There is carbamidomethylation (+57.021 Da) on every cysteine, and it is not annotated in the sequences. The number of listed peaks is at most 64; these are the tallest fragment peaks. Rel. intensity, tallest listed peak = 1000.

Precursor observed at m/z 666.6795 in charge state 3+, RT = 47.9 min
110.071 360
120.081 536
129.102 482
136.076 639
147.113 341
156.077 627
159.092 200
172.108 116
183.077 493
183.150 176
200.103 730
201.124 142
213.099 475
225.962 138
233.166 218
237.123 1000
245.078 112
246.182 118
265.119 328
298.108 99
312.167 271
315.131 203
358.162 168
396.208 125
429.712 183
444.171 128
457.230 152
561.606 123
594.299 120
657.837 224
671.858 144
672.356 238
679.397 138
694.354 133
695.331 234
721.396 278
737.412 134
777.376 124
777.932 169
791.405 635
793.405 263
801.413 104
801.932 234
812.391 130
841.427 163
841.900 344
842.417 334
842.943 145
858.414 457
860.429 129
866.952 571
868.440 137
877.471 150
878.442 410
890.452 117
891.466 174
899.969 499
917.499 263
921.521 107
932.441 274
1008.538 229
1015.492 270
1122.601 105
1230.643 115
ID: AQDEIVLTLHSPPDAVVGH, probability 0.99
Molecular formula: C88H140N24O29; Theoretical neutral mass: 1997.0218 Da; Mass error: -2.6 ppm; Share of listed intensity explained: 39%; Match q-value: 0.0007; Observed mass: 1997.017 Da; Stretches of unproven order: A1-Q2, L7-L9, P13-V16
Ion assignments: 110.071 [H immonium], 156.077 [y1], 172.108 [a2], 183.077 [b2-NH3], 200.103 [b2], 213.099 [y2], 298.108 [b3-NH3], 312.167 [y3], 315.131 [b3], 358.162 [DEI internal], 396.208 [y8^2], 444.171 [b4], 457.230 [DEIV internal], 671.858 [y13^2], 694.354 [y7], 721.396 [y14^2], 777.932 [y15^2], 791.405 [y8], 860.429 [y9-H2O], 878.442 [y9], 899.969 [y17^2], 1015.492 [y10]

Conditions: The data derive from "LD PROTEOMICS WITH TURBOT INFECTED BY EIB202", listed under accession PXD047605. The sample was taken from Scophthalmus maximus. Sample details: material: liver lipid droplets; time: 48 hours post-injection; treatment: PBS injection (control). Protease: trypsin. MS instrument: Q Exactive HF | fragmentation: HCD.